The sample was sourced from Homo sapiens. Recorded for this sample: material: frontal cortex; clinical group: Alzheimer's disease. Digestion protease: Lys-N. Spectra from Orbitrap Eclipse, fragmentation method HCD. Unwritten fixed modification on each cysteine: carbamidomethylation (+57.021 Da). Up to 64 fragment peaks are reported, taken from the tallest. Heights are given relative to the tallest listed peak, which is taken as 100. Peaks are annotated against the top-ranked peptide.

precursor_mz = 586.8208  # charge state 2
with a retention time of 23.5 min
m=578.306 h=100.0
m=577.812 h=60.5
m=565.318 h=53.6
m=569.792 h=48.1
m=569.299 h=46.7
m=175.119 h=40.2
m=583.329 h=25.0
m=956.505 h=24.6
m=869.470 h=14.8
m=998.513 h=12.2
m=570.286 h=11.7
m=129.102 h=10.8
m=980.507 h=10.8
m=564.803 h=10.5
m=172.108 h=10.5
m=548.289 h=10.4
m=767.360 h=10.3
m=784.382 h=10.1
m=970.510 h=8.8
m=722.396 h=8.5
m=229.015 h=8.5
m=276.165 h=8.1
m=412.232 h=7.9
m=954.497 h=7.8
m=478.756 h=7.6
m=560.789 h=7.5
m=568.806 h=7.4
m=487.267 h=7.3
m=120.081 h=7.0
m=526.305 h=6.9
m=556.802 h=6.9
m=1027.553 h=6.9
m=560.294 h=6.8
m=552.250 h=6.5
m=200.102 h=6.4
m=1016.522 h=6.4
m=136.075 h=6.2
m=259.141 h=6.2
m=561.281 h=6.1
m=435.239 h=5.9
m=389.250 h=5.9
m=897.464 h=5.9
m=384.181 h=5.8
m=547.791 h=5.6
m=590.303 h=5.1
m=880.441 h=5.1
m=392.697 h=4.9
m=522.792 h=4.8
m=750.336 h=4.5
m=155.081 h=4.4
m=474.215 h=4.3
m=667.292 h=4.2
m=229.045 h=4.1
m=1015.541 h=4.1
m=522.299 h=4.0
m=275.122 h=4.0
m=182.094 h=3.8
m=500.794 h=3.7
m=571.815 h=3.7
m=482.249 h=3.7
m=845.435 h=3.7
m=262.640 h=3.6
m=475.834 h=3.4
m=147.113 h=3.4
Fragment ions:
* 175.119 = y1
* 276.165 = y2
* 389.250 = y3
* 526.305 = y4
* 583.329 = y5
* 487.267 = y8^2
* 522.792 = y9^2
* 200.102 = b2
* 590.303 = b5
* 784.382 = b7
* 392.697 = b7^2
* 897.464 = b8
* 998.513 = b9
* 565.318 = y5-H2O
* 722.396 = y6-NH3
* 869.470 = y7-NH3
* 435.239 = y7-NH3^2
* 956.505 = y8-NH3
* 478.756 = y8-NH3^2
* 182.094 = b2-H2O
* 767.360 = b7-NH3
* 384.181 = b7-NH3^2
* 880.441 = b8-NH3
* 980.507 = b9-H2O
* 172.108 = a2
* 259.141 = a3
* 577.812 = precursor-H2O^2
* 578.306 = precursor-NH3^2
* 120.081 = imm F
Proposed peptides:
1) QASFRGHITR (probable)
Modified residues: none | Elemental formula: C50H81N19O14 | Precursor error: +5.1 ppm | Backbone bonds with an ion: 7 of 9 | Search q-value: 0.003 | Protein's organism: Homo sapiens | Observed mass: 1171.627 Da | Termini: one end was not made by the enzyme | Residues whose order the peaks leave open: S3-R5